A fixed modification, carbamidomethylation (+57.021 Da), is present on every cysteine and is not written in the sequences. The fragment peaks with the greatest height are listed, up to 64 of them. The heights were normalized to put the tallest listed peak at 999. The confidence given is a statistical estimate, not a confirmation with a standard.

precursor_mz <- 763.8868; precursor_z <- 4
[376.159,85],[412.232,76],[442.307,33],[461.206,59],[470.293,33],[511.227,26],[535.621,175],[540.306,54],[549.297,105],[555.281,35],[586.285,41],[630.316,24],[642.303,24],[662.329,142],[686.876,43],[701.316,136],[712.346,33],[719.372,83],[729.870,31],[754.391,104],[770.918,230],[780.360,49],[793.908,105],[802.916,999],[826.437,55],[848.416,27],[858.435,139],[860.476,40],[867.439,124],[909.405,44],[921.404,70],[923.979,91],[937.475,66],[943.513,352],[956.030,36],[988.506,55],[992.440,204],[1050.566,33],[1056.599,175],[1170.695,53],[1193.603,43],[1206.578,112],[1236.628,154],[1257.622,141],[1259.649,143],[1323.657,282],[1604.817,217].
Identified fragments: y(3) +HQK = 412.232, y(4) +H = 549.297, y(7) +M[Oxidation]QI = 937.475, y(8) +I = 1050.566, y(10) +GE = 1236.628, y(11) +S = 1323.657, y(11)^2 = 662.329, y(13)^2 +AI = 754.391, y(14) +P = 1604.817, y(14)^2 = 802.916, y(14)^3 = 535.621, y(15)^2 +E = 867.439, y(16)^2 +L = 923.979, b(5) = 540.306, b(11) = 1206.578, y(11)-CH4SO = 1259.649, y(14)-CH4SO^2 = 770.918, y(14)-H2O^2 = 793.908, y(15)-H2O^2 = 858.435, int(PAISGE) = 555.281, int(PDLPYD) = 701.316
Best hit: TLPDLPYDYGALEPAISGEIM[Oxidation]QIHHQK [good]
Modified residues: oxidation on M21
Molecular formula: C137H210N34O43S
Theoretical neutral mass: 3051.5012 Da
Error: +5.5 ppm
Backbone bonds with an ion: 11 of 26
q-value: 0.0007
Measured neutral mass: 3051.518 Da
Specificity: one end was not made by the enzyme
Order not fixed by the main ion series: T1-L5, P6-A11, A15-I16, G18-E19, M21-I23, H25-K27

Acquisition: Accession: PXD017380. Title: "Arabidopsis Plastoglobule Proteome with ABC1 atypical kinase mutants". Organism: Arabidopsis thaliana. The sample: strain: Col-0; time: 2.5 weeks growth; medium: soil, 16 hour photoperiod. Digest: trypsin. Mass spectrometer: Q Exactive.